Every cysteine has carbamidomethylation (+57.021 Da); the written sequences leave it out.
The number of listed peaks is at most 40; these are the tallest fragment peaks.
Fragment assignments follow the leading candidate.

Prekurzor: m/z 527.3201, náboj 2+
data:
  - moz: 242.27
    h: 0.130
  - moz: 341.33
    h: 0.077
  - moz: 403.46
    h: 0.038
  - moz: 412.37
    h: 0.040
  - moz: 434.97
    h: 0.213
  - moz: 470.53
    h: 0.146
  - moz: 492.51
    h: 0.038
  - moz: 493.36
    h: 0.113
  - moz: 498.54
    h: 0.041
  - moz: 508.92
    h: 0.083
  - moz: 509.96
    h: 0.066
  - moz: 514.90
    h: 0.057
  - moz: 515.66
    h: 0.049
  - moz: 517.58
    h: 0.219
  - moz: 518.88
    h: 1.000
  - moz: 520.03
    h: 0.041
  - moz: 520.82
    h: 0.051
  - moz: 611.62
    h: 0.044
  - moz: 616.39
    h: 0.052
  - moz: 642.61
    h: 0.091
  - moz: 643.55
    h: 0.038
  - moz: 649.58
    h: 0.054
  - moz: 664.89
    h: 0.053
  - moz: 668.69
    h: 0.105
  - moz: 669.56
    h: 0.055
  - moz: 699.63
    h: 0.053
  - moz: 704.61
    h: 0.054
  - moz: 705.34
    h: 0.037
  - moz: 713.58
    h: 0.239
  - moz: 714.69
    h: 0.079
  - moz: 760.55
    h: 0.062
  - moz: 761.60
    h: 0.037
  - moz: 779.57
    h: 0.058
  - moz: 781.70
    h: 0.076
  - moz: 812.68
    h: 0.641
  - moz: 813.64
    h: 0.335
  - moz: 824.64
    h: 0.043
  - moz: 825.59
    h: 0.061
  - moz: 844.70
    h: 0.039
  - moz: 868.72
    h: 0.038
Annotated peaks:
642.61  y6
713.58  y7
812.68  y8
242.27  b2
341.33  b3
492.51  b5-NH3
643.55  y6 isotope
714.69  y7 isotope
813.64  y8 isotope
Top candidate: IQVAPDIVAK
Confidence: 0.90
Modifications: none | Formula: C48H84N12O14 | Error: +2.5 ppm | Intensity explained: 35% | Backbone bonds with an ion: 3 of 9 | Measured neutral mass: 1052.626 Da | Order not shown by the fragments: I1-Q2, P5-K10

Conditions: Sample origin: Selaginella moellendorffii. Sample conditions: run type: fraction series; material: green tissue; extract: native protein extract, size exclusion chromatography; fraction: SEC fraction 30. Enzyme used for proteolysis: trypsin. The instrument was Orbitrap Fusion Lumos. Fragment masses are of low resolution, good to about 0.5 m/z.